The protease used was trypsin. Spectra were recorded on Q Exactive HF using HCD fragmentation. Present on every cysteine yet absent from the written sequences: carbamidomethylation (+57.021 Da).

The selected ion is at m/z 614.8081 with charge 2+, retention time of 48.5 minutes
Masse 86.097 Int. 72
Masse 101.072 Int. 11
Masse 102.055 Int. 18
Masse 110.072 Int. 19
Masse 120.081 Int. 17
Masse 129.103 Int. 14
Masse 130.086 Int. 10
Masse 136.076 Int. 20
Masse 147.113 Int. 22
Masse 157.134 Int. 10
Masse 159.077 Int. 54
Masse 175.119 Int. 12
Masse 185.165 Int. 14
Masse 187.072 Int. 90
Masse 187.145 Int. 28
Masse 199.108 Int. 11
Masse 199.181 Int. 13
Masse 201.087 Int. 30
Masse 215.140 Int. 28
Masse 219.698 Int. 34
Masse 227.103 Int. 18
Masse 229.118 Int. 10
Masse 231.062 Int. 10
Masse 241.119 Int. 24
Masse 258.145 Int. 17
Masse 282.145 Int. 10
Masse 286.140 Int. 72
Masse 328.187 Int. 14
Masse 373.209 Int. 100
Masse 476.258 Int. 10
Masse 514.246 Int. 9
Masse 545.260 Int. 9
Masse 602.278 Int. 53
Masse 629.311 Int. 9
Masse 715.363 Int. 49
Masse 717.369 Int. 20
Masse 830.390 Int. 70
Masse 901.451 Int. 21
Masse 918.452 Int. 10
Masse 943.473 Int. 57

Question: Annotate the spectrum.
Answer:
  147.11 y1 +K
  373.21 y3 +PE
  545.26 y5 +GD
  602.28 y6 +G
  715.36 y7 +L
  830.39 y8 +D
  943.47 y9 +L
  187.07 b2 +DA
  286.14 b3 +V
  514.25 b5 +LD
  129.10 y1-H2O
  130.09 y1-NH3
  159.08 a2
  258.15 a3
  199.11 internal-PE-CO
  227.10 internal-PE
  229.12 internal-LD
  328.19 internal-VLD
  86.10 imm(L/I)
  102.06 imm(E)

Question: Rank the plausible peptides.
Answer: DAVLDLGGDPEK
Chance of being right: 99%
Other candidates: -

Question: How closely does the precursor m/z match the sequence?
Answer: By calculation the m/z is 614.8064, which means an error of +2.7 ppm.

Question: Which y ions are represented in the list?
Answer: y1, y3, y5, y6, y7, y8 and y9.

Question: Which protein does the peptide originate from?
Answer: Cytoplasmic aconitate hydratase (C7LA95), residues 139 to 150; number of other genes with the same peptide: 1.